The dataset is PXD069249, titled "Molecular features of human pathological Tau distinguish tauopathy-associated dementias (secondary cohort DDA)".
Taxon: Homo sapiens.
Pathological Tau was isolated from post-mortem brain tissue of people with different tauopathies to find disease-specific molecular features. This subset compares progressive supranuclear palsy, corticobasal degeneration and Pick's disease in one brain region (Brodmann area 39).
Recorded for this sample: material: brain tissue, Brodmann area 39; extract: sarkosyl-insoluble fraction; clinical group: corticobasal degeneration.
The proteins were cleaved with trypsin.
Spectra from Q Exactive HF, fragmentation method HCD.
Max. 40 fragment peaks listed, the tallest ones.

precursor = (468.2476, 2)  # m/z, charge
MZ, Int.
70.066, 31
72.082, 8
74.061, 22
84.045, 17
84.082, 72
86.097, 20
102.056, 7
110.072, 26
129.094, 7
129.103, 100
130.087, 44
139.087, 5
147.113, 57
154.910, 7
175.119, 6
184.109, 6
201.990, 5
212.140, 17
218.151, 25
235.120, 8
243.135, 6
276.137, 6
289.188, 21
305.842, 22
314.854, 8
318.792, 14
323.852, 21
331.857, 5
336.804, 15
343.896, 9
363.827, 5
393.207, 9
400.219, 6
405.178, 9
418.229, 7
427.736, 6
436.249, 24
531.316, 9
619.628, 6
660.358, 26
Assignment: M(ox)KELEAAK (99%)
PTMs: oxidation on M1 | Calculated monoisotopic mass: 934.4794 Da | Share of listed intensity explained: 65% | Bonds covered: 6 of 7 | From protein: Protein kinase C and casein kinase substrate in neurons protein 1 (PACSIN1, Q9BY11) | Location: 150-157 | Taxon: Homo sapiens | Residues the ladder does not order: M1-K2
Annotated peaks: 147.113 [y1], 218.151 [y2], 289.188 [y3], 418.229 [y4], 531.316 [y5], 660.358 [y6], 276.137 [b2], 405.178 [b3], 129.103 [y1-H2O], 130.087 [y1-NH3], 400.219 [y4-H2O], 212.140 [b2-CH4SO], 436.249 [p-CH4SO++], 84.045 [Imm-E-H2O], 84.082 [Imm-K-NH3], 86.097 [Imm-L/I], 102.056 [Imm-E]